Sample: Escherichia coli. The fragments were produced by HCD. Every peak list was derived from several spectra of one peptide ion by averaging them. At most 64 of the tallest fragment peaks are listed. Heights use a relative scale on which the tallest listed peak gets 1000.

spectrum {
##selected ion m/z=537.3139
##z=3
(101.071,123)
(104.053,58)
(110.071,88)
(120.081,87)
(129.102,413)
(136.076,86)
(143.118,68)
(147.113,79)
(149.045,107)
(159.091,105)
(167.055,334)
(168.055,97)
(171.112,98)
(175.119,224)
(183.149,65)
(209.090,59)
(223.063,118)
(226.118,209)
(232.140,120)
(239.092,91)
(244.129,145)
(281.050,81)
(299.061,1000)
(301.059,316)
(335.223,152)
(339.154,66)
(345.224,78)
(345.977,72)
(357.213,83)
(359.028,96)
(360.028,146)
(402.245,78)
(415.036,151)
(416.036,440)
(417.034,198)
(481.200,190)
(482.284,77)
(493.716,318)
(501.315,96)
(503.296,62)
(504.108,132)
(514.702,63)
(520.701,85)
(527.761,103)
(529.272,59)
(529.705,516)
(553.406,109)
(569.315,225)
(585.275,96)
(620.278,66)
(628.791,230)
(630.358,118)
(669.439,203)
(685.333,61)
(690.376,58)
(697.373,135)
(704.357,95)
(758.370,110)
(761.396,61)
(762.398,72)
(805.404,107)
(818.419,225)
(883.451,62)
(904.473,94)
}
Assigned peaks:
147.113: y(1)+ +K
704.357: y(7)+
529.272: y(11)++
553.406: b(5)+
129.102: y(1)-H2O+
101.071: Imm-Q
Peptide: KVILVPGAQSAEAAQK (prob. 60%)